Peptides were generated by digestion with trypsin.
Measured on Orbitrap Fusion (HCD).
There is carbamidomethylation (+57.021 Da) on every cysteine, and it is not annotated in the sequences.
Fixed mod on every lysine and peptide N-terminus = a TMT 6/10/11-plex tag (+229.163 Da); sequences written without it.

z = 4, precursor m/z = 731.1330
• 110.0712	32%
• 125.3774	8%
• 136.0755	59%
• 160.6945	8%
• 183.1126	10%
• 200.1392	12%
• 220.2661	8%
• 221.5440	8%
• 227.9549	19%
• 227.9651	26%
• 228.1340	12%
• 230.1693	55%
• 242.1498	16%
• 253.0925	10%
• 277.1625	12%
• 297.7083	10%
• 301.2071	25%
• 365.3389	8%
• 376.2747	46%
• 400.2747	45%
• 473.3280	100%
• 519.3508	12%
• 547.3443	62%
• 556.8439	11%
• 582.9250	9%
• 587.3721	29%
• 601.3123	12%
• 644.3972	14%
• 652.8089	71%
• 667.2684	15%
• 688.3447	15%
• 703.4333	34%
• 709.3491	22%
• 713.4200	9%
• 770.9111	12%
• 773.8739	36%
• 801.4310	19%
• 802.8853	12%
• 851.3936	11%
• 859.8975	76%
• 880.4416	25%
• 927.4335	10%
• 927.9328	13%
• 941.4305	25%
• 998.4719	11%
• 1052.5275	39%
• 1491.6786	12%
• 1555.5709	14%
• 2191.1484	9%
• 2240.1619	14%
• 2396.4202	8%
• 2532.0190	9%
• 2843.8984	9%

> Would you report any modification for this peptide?
No modification to report.

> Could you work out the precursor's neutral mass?
Multiplying (m/z − 1.00728) by 4 gives a neutral mass of 2920.503 Da.

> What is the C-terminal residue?
Lysine (K).

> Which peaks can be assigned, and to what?
376.27 → y1 +K
473.33 → y2 +P
587.37 → y3 +N
301.21 → b1 +A
880.44 → b6
1052.53 → b8 +TA
652.81 → b10++ +HD
709.35 → b11++ +L
773.87 → b12++ +E
859.90 → b14++ +GD
941.43 → b15++ +Y
200.14 → internal-QV-CO
228.13 → internal-QV
242.15 → internal-LQ
253.09 → internal-HD
110.07 → imm(H)
136.08 → imm(Y)
230.17 → cleaved tag

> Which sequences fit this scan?
  AYMGIDTAHDLEGDYILQVNPK | 99%

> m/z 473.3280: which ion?
The ion y2 accounts for m/z 473.3280: the last 2 residues (PK), charge 1+.